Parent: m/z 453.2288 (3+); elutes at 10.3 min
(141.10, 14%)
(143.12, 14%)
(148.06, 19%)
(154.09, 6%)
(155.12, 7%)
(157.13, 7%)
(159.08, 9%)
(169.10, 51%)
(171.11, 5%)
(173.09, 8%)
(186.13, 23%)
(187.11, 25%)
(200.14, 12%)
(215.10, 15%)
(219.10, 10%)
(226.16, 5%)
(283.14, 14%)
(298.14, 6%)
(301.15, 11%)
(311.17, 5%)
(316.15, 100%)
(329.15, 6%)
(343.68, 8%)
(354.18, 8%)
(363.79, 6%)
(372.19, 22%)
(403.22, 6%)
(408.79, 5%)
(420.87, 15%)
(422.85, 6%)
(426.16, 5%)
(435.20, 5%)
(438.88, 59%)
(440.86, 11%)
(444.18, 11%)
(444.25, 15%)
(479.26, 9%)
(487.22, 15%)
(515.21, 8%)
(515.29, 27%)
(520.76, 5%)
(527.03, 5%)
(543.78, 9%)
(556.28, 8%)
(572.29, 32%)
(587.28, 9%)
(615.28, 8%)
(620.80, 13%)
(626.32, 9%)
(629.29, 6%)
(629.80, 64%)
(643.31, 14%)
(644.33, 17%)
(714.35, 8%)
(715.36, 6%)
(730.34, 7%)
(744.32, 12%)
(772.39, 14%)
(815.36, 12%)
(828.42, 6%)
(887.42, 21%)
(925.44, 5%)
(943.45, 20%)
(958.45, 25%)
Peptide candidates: {"VDGKADGAEAKPAE": "confident, 99%"}
Monoisotopic mass: 1356.6521 Da
Precursor error: +9.2 ppm
Intensity explained: 63%
Cleavages seen: 13 of 13
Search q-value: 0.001
Protein: Myosin-9 (MYH9, P35579)
Location: 1947-1960
Species: Homo sapiens
Order not shown by the fragments: none
Interpreted peaks:
(141.10, 14%) = internal-PA-CO
(143.12, 14%) = ?
(148.06, 19%) = y1
(154.09, 6%) = ?
(155.12, 7%) = ?
(157.13, 7%) = ?
(159.08, 9%) = ?
(169.10, 51%) = internal-PA
(171.11, 5%) = ?
(173.09, 8%) = ?
(186.13, 23%) = internal-GK
(187.11, 25%) = a2
(200.14, 12%) = internal-KA
(215.10, 15%) = b2
(219.10, 10%) = y2
(226.16, 5%) = internal-KP
(283.14, 14%) = ?
(298.14, 6%) = y3-H2O
(301.15, 11%) = internal-DGK
(311.17, 5%) = ?
(316.15, 100%) = y3
(329.15, 6%) = internal-GAEA
(343.68, 8%) = ?
(354.18, 8%) = ?
(363.79, 6%) = ?
(372.19, 22%) = internal-DGKA
(403.22, 6%) = ?
(408.79, 5%) = ?
(420.87, 15%) = ?
(422.85, 6%) = ?
(426.16, 5%) = ?
(435.20, 5%) = y9-H2O++
(438.88, 59%) = ?
(440.86, 11%) = ?
(444.18, 11%) = ?
(444.25, 15%) = y4
(479.26, 9%) = ?
(487.22, 15%) = ?
(515.21, 8%) = ?
(515.29, 27%) = y5
(520.76, 5%) = ?
(527.03, 5%) = ?
(543.78, 9%) = y11++
(556.28, 8%) = ?
(572.29, 32%) = y12++
(587.28, 9%) = ?
(615.28, 8%) = ?
(620.80, 13%) = y13-H2O++
(626.32, 9%) = y6-H2O
(629.29, 6%) = ?
(629.80, 64%) = y13++
(643.31, 14%) = b7
(644.33, 17%) = y6
(714.35, 8%) = b8
(715.36, 6%) = y7
(730.34, 7%) = ?
(744.32, 12%) = ?
(772.39, 14%) = y8
(815.36, 12%) = ?
(828.42, 6%) = ?
(887.42, 21%) = y9
(925.44, 5%) = ?
(943.45, 20%) = ?
(958.45, 25%) = y10

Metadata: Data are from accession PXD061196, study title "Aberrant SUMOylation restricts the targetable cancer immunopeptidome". The sample material stems from Homo sapiens. Cells lysed in 1% CHAPS; HLA-A/B/C complexes immunopurified with W6/32 antibody, peptides eluted with 1% TFA, C18 desalted; nano-LC-MS/MS data-dependent acquisition on Orbitrap, unspecific Byonic search with netMHCpan binding assignment. Sample details: strain: Karpas-1106P; material: cells (cell line); health: primary mediastinal large B-cell lymphoma; extract: HLA class-I bound peptides (W6/32 immunopurification). The analysis was done without digesting the sample with a protease. Spectra were recorded on Q Exactive using HCD fragmentation.